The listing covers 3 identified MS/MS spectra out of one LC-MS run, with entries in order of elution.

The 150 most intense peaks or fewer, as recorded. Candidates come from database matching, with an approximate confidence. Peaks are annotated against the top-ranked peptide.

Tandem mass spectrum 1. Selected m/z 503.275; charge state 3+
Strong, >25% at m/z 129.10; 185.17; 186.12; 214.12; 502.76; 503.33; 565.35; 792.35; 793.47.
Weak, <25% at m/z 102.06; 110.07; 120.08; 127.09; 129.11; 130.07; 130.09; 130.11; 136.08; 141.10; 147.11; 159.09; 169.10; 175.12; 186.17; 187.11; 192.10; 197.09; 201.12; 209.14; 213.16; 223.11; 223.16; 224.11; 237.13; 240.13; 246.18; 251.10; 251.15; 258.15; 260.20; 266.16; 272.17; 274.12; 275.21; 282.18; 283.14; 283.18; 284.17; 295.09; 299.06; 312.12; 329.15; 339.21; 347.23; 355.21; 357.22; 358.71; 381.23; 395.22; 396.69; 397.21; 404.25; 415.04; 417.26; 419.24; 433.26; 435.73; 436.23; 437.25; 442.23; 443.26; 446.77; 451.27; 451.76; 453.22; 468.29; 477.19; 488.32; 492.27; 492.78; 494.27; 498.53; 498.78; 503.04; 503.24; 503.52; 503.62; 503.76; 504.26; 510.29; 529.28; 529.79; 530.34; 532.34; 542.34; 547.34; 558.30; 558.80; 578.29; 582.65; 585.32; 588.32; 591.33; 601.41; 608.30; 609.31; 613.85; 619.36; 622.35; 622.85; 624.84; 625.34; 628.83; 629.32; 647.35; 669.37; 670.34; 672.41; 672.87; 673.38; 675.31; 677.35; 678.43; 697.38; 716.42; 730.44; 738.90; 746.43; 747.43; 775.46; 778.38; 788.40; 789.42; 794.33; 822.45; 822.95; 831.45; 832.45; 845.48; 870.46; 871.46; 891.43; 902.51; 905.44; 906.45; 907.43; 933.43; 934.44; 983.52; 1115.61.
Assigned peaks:
y1-H2O 129.10
imm. R 129.11
y1-NH3 130.09
imm. Y 136.08
y1 147.11
imm. W 159.09
y5++ 358.71
y3 417.26
y8++ 529.79
y4 530.34
y9++ 558.30
y9++ 13C 558.80
b5 578.29
y10++ 622.35
y11++ 672.87
y11++ 13C 673.38
y5 716.42
y6 831.45
y6 13C 832.45
y9 1115.61
Top hit: YTKGQVDWLNRK, probability 90%
Theoretical neutral mass: 1506.7943 Da
Explained intensity: 15%
Order taken from the database: N10-R11
Probable second peptide in the scan: NVDIPIAHK (2+), giving b2 214.12, y2 284.17, b3 329.15, y3 355.21, b4 442.23, y4 468.29, y5 565.35, y6 678.43

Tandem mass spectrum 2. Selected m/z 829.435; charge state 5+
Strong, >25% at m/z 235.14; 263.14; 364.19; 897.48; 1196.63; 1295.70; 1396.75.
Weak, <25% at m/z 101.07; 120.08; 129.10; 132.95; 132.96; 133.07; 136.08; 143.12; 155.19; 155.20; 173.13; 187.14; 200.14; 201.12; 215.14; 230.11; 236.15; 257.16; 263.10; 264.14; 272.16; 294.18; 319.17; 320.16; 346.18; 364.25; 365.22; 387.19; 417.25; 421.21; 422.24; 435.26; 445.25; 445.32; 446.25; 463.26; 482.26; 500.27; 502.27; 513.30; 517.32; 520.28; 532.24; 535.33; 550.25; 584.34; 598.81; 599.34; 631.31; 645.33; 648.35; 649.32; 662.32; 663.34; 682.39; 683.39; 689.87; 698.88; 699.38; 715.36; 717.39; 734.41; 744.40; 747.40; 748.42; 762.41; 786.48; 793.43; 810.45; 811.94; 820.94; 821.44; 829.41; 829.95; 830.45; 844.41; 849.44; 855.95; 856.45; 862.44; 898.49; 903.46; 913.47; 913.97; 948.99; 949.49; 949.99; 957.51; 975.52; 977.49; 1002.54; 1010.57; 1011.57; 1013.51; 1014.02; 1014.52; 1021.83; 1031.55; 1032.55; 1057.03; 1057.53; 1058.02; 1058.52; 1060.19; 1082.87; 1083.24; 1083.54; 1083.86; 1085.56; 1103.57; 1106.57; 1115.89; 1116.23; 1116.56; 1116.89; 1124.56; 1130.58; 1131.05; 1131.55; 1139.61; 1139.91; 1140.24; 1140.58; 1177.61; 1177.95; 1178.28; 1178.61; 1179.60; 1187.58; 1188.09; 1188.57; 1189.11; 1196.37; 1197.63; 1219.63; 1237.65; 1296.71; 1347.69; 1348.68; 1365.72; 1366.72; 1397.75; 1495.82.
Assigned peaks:
imm. Q 101.07
imm. F 120.08
y1-H2O 129.10
imm. Y 136.08
y3++ 187.14
b2 215.14
b3 272.16
y5-NH3 599.34
y12++ 717.39
y7 786.48
y14++ 855.95
y14++ 13C 856.45
y15++ 913.47
y15++ 13C 913.97
y16++ 948.99
y16++ 13C 949.49
y16++ 13C2 949.99
y17++ 1013.51
y17++ 13C 1014.02
y17++ 13C2 1014.52
y18++ 1057.03
y18++ 13C 1057.53
y28+++ 1082.87
y29+++ 1115.89
y29+++ 13C 1116.23
y29+++ 13C2 1116.56
y29+++ 13C3 1116.89
y20++ 1187.58
y20++ 13C 1188.09
Top hit: TLGITQLAVAINKMDTVNFSEADYNEMKKMLGDQLLK, probability 90%
Theoretical neutral mass: 4142.1102 Da
Explained intensity: 12%
Order taken from the database: T1-L2, I4-A8, A10-V17, N18-F19, Y24-N25, E26-M30, L31-Q34, L35-K37
Probable second peptide in the scan: YVTVGELSQFLGAKF (2+), giving b2 263.14, y2 294.18, b3 364.19, y3 365.22, y4 422.24, b4 463.26, b5 520.28, y5 535.33, b6 649.32, y6 682.39, y7 810.45, b8 849.44, y8 897.48, b9 977.49, y9 1010.57, b10 1124.56, y10 1139.61, y11 1196.63, b11 1237.65, y12 1295.70, b13 1365.72, y13 1396.75, y14 1495.82

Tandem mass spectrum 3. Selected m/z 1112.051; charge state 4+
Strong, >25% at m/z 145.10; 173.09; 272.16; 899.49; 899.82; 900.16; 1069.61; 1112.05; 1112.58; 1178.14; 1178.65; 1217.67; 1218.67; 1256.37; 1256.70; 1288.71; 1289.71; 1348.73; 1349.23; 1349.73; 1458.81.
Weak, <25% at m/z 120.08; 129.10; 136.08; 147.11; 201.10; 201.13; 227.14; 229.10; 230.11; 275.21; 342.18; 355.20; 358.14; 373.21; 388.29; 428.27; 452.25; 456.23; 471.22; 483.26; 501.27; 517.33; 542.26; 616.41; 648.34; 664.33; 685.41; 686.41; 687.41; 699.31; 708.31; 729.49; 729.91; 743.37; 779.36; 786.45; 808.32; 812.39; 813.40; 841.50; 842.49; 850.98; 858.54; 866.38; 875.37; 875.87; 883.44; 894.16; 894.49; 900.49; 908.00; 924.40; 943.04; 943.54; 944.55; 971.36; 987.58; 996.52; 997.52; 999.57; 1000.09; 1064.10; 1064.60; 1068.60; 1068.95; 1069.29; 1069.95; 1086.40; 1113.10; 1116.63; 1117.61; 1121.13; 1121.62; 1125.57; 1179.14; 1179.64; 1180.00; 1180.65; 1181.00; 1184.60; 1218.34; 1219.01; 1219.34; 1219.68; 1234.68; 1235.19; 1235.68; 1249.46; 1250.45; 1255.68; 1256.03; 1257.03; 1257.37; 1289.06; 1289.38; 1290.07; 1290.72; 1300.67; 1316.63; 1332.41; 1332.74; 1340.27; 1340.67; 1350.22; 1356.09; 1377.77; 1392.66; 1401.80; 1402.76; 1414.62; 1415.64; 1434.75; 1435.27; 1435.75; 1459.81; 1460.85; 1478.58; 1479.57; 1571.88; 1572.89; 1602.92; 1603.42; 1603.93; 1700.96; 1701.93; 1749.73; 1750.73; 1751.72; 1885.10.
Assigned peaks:
y1-H2O 129.10
imm. Y 136.08
a2 145.10
y1 147.11
b2 173.09
int(TQ) 230.11
b3 272.16
y2 275.21
int(PML) 342.18
b4-H2O 355.20
int(NNE) 358.14
b4 373.21
y3 388.29
int(PMLN) 456.23
int(LNNE) 471.22
b5-H2O 483.26
b5 501.27
y4 517.33
y5 616.41
b6 664.33
b12-NH3++ 699.31
y6 729.49
y13++ 729.91
b7 779.36
y14++ 786.45
y7-NH3 841.50
y7-NH3 13C 842.49
y15++ 850.98
y7 858.54
b15++ 875.37
b15++ 13C 875.87
y24+++ 899.49
y24+++ 13C 899.82
y24+++ 13C2 900.16
y24+++ 13C3 900.49
b8-H2O 924.40
y17++ 943.04
y17++ 13C 943.54
y8 987.58
y18++ 999.57
y19++ 1064.10
y19++ 13C 1064.60
precursor++++ 1112.05
y9 1116.63
y20++ 1121.13
y20++ 13C 1121.62
y21++ 1178.14
y21++ 13C 1178.65
y10 1217.67
y10 13C 1218.67
y10 13C2 1219.68
y22++ 1234.68
y11 1288.71
y11 13C 1289.71
y11 13C2 1290.72
y24++ 1348.73
y24++ 13C 1349.23
y24++ 13C2 1349.73
y24++ 13C3 1350.22
y12 1401.80
b12 1414.62
b12 13C 1415.64
y26++ 1434.75
y26++ 13C 1435.27
y13 1458.81
y13 13C 1459.81
y14 1571.88
y15 1700.96
b15 1749.73
b15 13C 1750.73
b15 13C2 1751.72
Top hit: TAVTQYDYKNDDYGDPMLNNEIAIELGLATEEELVEIKK, probability 99%
Theoretical neutral mass: 4444.1520 Da
Explained intensity: 58%
Order taken from the database: T1-A2, Y8-D12, G14-D15, P16-M17, A23-I24

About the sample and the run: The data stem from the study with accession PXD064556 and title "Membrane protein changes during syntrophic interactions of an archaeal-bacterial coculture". The study's record names Nitratidesulfovibrio vulgaris str. Hildenborough and Methanococcus maripaludis S2. Recorded for this sample: treatment: monoculture; material: whole cells; medium: CCMA medium, anaerobic, 37 °C; time: stationary phase. Digestion protease: trypsin. Fragment spectra were generated by HCD and measured on Orbitrap Exploris 480.